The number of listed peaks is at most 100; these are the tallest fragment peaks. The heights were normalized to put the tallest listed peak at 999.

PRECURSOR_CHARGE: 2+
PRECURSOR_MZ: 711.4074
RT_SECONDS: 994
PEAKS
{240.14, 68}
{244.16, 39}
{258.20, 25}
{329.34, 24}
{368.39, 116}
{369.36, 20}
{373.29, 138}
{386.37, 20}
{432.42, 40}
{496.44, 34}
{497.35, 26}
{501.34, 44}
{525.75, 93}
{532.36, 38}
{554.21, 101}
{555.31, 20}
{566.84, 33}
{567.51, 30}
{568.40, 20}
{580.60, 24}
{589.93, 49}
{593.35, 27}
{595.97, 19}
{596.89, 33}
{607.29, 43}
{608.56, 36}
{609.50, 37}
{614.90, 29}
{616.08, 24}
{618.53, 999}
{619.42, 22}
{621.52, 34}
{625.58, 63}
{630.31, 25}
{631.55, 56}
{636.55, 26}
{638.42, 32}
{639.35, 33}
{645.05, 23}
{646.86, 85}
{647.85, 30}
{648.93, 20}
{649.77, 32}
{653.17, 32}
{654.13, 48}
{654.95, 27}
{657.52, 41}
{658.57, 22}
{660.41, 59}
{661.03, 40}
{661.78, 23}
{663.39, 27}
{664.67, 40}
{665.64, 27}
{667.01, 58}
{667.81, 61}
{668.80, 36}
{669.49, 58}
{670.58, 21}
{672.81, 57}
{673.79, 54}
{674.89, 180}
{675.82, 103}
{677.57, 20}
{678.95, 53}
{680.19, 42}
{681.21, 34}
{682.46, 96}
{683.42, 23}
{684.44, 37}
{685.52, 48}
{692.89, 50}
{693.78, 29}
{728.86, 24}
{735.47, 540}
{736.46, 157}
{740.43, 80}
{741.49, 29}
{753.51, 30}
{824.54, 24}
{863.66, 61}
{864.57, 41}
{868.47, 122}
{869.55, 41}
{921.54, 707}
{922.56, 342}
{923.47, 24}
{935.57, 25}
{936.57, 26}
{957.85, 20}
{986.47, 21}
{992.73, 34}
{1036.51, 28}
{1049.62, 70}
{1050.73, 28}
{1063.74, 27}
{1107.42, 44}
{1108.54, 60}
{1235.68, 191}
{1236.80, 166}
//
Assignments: 618.53 b13^2 | 921.54 y10 | 735.47 y8-H2O | 922.56 y10 isotope | 1235.68 b13 | 1236.80 b13 isotope | 373.29 b4 | 868.47 b9 | 554.21 y6 or b12^2 | 682.46 y7 | 525.75 y11^2 | 740.43 b8 | 1049.62 y11 | 669.49 b7 | 501.34 b5 | 869.55 b9 isotope | 244.16 b3 | 753.51 y8 | 741.49 b8 isotope | 1050.73 y11 isotope | 1036.51 b11 | 824.54 y9 | 683.42 y7 isotope | 670.58 b7 isotope | 386.37 y4
Suggested sequence: TAAEKPAAKPAAKPA
Certainty: 0.99
Modifications: none
Molecular formula: C63H108N18O19
Calculated mass: 1420.8038 Da
Mass error: -2.5 ppm
Matched intensity: 56%
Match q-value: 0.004
Species: Pseudomonas putida
Observed mass: 1420.800 Da
Residues whose order the peaks leave open: T1-A3, P10-A11, A12-K13, P14-A15

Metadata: Biological source: Pseudomonas putida KT2440. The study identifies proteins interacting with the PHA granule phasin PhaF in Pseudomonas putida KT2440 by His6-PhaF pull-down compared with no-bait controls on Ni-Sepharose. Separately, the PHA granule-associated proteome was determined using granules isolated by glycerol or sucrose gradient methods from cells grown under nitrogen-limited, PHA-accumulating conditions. Digest: trypsin. Fragmentation by CID; spectra measured on LTQ Orbitrap Velos. Fragment m/z values are accurate only to about 0.5.